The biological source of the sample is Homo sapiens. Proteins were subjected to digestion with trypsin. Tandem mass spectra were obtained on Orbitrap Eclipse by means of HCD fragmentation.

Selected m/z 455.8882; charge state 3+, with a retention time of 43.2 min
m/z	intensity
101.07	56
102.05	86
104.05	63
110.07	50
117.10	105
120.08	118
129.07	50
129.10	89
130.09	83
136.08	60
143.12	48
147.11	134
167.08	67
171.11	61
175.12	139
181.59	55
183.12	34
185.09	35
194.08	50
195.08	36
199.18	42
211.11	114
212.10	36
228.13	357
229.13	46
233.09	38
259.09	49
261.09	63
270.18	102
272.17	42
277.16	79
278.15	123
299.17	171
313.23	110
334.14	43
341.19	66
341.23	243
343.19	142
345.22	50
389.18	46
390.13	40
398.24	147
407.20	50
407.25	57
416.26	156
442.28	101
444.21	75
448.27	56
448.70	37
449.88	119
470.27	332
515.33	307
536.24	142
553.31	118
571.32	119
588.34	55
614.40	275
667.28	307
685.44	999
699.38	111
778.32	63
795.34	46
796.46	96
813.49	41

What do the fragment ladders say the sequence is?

The uncharged mass of the precursor at m/z 455.8882 (3+) is 1364.643 Da.

In the y series, reading runs from the C-terminus and begins at water plus a proton (19.018):
y1 147.11: +128.09 = K
y2 278.15: +131.04 = M
y3 407.20: +129.05 = E
y4 536.24: +129.04 = E
y5 667.28: +131.04 = M
y6 795.34: +128.06 = Q
Final y -> MH+: 570.31 = an open gap

b series (read from the N-terminus; start 1.007, a proton):
b 341.23: +340.22 = an open gap
b 470.27: +129.04 = E
b 571.32: +101.05 = T
b 699.38: +128.06 = Q

Sequence with mass gaps: [340.22]ETQMEEMK.

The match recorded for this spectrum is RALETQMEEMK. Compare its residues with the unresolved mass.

Gap 340.22 -> RAL (340.222)
Its calculated mass is 1364.643 Da, and the precursor gives 1364.643.

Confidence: high
Peak identities: Imm-Q (101.07), Imm-E (102.05), Imm-M (104.05), y1-H2O (129.10), y1-NH3 (130.09), y1 (147.11), b5-H2O²⁺ (277.16), y2 (278.15), a3 (313.23), y5²⁺ (334.14), b6-H2O²⁺ (341.19), b3 (341.23), internal-MEE (390.13), y3 (407.20), a4 (442.28), y7²⁺ (448.70), prec-H2O³⁺ (449.88), b4 (470.27), y4 (536.24), b5-H2O (553.31), b5 (571.32), y5 (667.28), b6 (699.38), y6-NH3 (778.32), y6 (795.34)